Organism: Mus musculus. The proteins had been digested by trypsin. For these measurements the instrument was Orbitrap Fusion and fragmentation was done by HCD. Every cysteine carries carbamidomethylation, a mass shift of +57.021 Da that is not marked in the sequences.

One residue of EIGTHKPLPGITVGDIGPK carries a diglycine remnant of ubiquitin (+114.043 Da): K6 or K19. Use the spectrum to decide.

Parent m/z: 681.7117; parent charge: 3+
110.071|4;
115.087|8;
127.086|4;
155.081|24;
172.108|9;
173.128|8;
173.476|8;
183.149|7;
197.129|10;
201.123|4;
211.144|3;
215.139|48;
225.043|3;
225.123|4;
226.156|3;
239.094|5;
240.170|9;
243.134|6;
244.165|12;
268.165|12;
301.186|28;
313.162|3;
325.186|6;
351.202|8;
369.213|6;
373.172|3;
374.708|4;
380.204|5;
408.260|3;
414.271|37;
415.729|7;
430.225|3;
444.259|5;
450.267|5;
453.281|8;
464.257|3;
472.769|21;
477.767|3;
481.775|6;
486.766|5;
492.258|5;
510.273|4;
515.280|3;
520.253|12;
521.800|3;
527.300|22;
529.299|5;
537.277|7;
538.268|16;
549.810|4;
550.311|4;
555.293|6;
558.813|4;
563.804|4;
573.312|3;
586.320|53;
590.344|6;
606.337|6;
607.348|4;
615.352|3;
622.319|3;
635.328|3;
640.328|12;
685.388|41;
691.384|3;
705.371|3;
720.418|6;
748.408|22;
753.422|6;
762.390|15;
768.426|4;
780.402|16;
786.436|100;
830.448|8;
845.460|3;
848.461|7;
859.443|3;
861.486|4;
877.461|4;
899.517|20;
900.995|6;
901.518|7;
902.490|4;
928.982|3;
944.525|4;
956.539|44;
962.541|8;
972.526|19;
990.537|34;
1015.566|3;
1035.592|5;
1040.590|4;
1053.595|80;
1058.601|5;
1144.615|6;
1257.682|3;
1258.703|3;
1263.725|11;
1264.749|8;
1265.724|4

It is K6, and not K19, that fits y6 at 586.320, y8 at 786.436 and y11 at 1053.595. The modification is on K6: EIGTHK[+114.0429]PLPGITVGDIGPK.

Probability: 0.99
Peaks accounted for: 244.165 = y2 +PK | 301.186 = y3 +G | 414.271 = y4 +I | 529.299 = y5 +D | 586.320 = y6 +G | 685.388 = y7 +V | 786.436 = y8 +T | 899.517 = y9 +I | 450.267 = y9^2 | 956.539 = y10 +G | 1053.595 = y11 +P | 527.300 = y11^2 | 1263.725 = y13 +PL | 900.995 = y17^2 | 243.134 = b2 +EI | 538.268 = b5 +GTH | 780.402 = b6 +K[+114.0429] | 877.461 = b7 +P | 990.537 = b8 +L | 1144.615 = b10 +PG | 1257.682 = b11 +I | 226.156 = y2-18 | 768.426 = y8-18 | 1035.592 = y11-18 | 225.123 = b2-18 | 520.253 = b5-18 | 762.390 = b6-18 | 859.443 = b7-18 | 430.225 = b7-18^2 | 972.526 = b8-18 | 486.766 = b8-18^2 | 563.804 = b10-18^2 | 215.139 = a2 | 962.541 = a8 | 127.086 = internal-PG-28 | 155.081 = internal-PG | 173.128 = internal-TV-28 | 183.149 = internal-PL-28 | 201.123 = internal-TV | 211.144 = internal-PL | 268.165 = internal-LPG | 369.213 = internal-PGIT | 373.172 = internal-TVGD | 380.204 = internal-HK[+114.0429] | 453.281 = internal-K[+114.0429]PL | 590.344 = internal-HK[+114.0429]PL | 110.071 = Imm-H